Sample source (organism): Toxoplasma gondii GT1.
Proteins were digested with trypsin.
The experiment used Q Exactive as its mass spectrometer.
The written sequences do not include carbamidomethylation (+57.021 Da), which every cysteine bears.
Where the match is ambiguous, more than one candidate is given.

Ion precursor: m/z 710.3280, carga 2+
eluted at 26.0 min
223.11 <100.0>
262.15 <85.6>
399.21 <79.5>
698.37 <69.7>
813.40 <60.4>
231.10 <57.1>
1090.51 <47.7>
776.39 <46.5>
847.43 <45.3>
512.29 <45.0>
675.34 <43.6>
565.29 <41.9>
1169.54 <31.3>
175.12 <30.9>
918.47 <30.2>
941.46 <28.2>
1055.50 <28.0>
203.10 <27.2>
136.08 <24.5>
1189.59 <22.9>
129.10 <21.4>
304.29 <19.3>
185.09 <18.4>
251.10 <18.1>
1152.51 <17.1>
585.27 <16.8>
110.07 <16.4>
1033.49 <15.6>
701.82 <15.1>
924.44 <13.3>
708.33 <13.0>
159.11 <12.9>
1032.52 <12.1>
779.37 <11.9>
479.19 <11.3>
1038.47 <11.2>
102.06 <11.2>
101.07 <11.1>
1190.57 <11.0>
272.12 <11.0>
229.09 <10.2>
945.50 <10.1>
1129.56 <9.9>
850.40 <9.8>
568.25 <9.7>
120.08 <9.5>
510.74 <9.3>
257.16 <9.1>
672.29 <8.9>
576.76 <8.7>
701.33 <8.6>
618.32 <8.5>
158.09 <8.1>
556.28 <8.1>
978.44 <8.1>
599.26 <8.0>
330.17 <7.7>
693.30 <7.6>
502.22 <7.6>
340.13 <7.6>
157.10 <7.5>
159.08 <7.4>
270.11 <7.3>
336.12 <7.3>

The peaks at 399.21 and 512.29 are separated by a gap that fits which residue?
The separation is 113.08, consistent with leucine or isoleucine (L/I) at residue mass 113.08.

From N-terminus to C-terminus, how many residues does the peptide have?
11 residues.

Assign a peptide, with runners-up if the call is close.
SYNNQDWLHSR [99%]

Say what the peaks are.
223.11 a2+, 262.15 y2+, 399.21 y3+, 698.37 y5+, 813.40 y6+, 512.29 y4+, 1169.54 y9+, 175.12 y1+, 941.46 y7+, 1055.50 y8+, 136.08 imm Y, 251.10 b2+, 1152.51 y9-NH3+, 585.27 y9++, 110.07 imm H, 924.44 y7-NH3+, 479.19 b4+, 1038.47 y8-NH3+, 101.07 imm Q, 229.09 int. NN, 576.76 y9-NH3++, 158.09 y1-NH3+

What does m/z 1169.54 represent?
m/z 1169.54, ion y9+, the last 9 residues (NNQDWLHSR), charge 1+.

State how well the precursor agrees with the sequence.
The theoretical value, m/z 710.3236, yields a relative error of +6.1 ppm.

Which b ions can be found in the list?
b2 and b4.

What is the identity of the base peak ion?
For m/z 223.11, the assignment is a2+: the first 2 residues (SY), charge 1+, minus CO.